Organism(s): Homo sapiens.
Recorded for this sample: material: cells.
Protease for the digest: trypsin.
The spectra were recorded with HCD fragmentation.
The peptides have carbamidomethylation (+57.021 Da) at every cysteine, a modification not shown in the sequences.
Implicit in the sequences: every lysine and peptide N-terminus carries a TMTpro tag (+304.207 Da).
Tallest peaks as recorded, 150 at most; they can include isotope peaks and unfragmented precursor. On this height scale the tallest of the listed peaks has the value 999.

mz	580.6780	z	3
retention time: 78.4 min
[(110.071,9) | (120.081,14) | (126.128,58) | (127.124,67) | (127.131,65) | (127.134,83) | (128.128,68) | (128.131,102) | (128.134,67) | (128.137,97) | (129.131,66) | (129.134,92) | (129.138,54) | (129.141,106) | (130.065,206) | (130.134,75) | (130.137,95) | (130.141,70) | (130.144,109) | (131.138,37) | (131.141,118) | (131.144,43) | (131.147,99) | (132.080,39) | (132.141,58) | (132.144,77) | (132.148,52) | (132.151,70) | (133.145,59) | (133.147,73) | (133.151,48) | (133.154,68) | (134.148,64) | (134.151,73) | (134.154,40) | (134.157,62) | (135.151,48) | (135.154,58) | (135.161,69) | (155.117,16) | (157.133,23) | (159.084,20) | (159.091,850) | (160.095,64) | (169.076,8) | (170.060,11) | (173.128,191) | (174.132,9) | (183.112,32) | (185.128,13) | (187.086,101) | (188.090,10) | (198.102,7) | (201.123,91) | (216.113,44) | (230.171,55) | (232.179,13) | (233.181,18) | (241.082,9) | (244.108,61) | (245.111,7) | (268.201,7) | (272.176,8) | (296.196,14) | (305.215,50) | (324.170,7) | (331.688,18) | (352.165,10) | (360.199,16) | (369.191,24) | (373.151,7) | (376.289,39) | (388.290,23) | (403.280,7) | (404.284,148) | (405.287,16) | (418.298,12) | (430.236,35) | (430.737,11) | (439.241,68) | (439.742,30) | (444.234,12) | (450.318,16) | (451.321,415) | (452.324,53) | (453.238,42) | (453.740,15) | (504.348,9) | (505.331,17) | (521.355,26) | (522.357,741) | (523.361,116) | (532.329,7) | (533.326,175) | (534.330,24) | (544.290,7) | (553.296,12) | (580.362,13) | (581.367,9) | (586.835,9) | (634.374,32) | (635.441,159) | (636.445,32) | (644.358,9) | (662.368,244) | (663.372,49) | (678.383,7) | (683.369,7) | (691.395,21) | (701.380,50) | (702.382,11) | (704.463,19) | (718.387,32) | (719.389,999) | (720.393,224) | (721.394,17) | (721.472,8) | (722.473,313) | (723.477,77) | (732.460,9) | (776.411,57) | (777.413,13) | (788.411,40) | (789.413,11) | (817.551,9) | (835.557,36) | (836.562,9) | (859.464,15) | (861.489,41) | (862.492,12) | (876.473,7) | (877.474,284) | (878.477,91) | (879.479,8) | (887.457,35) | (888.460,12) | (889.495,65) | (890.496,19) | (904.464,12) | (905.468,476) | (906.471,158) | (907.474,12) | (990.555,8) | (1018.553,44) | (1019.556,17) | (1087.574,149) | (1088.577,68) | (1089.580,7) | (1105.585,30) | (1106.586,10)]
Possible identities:
1. VEEGWLSLAK, 0.99
Modified residues: only the fixed ones
Chemical formula: C68[13C]14H132N14[15N]4O22
Theoretical neutral mass: 1739.0115 Da
Precursor error: +0.4 ppm
Backbone bonds with an ion: 9 of 9
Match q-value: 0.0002
Source protein: Vacuolar ATPase assembly protein VMA22 (VMA22, Q96NT0)
Position in protein: 35-44
Taxon: Homo sapiens
Ions assigned: b4 (719.389); imm. W (159.091); y2 (522.357); b5 (905.468); y1 (451.321); y4 (722.473); a5 (877.474); b3 (662.368); b4 M+1 (720.393); internal-LS-CO (173.128); b2 (533.326); y3 (635.441); b5 M+1 (906.471); b7-H2O (1087.574); b1 (404.284); reporter ion (131.141); y2 M+1 (523.361); reporter ion (130.144); reporter ion (129.141); reporter ion (128.131); reporter ion (131.147); reporter ion (128.137); reporter ion (130.137); reporter ion (129.134); internal-LS (201.123); a5 M+1 (878.477); reporter ion (127.134); y4 M+1 (723.477); reporter ion (132.144); reporter ion (130.134); reporter ion (134.151); reporter ion (133.147); reporter ion (132.151); reporter ion (130.141); reporter ion (135.161); b7-H2O M+1 (1088.577); reporter ion (133.154); reporter ion (128.128); reporter ion (127.124); reporter ion (128.134); reporter ion (129.131); reporter ion (127.131); imm. W M+1 (160.095); reporter ion (134.148); reporter ion (134.157); internal-GW (244.108); reporter ion (133.145); reporter ion (135.154); reporter ion (132.141); reporter ion (126.128); reporter ion (129.138); y1 M+1 (452.324); reporter ion (132.148); cleaved tag (305.215); b4-H2O (701.380); b3 M+1 (663.372); reporter ion (133.151); reporter ion (135.151); internal-GW-CO (216.113); b6 (1018.553); reporter ion (131.144); reporter ion (134.154); a1 (376.289); reporter ion (131.138); y5 (835.557); b5-H2O (887.457); y3 M+1 (636.445); internal-LS-H2O (183.112); a3 (634.374); b7 (1105.585); b2 M+1 (534.330); internal-LA-CO (157.133); a4 (691.395); y4-H2O (704.463); b6 M+1 (1019.556); a2 (505.331); b4 M+2 (721.394); b1 M+1 (405.287); internal-LA (185.128); b5 M+2 (907.474); b5-H2O M+1 (888.460); b4-H2O M+1 (702.382); b7 M+1 (1106.586); y5 M+1 (836.562); y2-H2O (504.348); internal-LS-CO M+1 (174.132); y5-H2O (817.551); b3-H2O (644.358); a5 M+2 (879.479); a6 (990.555); b7-H2O M+2 (1089.580); internal-EGW (373.151); internal-GW M+1 (245.111)